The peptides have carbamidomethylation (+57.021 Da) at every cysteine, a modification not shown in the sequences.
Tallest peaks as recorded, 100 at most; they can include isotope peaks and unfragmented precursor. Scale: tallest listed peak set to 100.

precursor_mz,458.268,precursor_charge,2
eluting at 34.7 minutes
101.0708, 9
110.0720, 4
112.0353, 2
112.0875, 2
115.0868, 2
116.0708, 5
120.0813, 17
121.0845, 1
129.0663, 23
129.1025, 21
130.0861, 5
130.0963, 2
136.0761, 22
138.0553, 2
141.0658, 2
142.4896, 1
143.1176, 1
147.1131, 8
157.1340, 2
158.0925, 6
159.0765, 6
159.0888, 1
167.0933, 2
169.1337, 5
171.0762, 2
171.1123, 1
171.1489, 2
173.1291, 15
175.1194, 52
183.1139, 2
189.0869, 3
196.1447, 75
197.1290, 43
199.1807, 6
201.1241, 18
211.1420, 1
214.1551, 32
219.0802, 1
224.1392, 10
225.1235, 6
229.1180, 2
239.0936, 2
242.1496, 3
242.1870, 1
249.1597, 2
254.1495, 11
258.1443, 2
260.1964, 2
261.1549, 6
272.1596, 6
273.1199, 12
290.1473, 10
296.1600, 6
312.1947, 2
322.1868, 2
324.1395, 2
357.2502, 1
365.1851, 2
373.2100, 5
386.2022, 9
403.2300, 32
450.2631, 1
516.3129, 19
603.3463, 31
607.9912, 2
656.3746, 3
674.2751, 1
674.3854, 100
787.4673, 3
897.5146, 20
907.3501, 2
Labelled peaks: 175.1194 = y1 +R; 290.1473 = y2 +D; 403.2300 = y3 +I; 516.3129 = y4 +I; 603.3463 = y5 +S; 674.3854 = y6 +A; 787.4673 = y7 +I; 242.1496 = b2 +QI; 158.0925 = y1-NH3; 273.1199 = y2-NH3; 386.2022 = y3-NH3; 656.3746 = y6-H2O; 224.1392 = b2-H2O; 225.1235 = b2-NH3; 296.1600 = b3-NH3; 101.0708 = a1; 214.1551 = a2; 141.0658 = internal AS-H2O; 159.0765 = internal AS; 173.1291 = internal SI-CO; 183.1139 = internal SI-H2O; 201.1241 = internal SI; 229.1180 = internal ID; 254.1495 = internal IAS-H2O; 272.1596 = internal IAS; 112.0875 = imm R-NH3
Ranking:
#1 QIASIIDR (0.99)
Modifications: none
Calculated monoisotopic mass: 914.5185 Da
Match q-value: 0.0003
From protein: Serine hydroxymethyltransferase (glyA, S6A353)
Protein positions: 442-449
Order taken from the database: none

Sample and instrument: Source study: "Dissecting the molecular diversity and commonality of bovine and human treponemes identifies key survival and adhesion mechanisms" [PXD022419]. Sample conditions: organism: Treponema pedis; material: cell pellet. Digestion protease: trypsin. What were the spectra measured on? Q Exactive.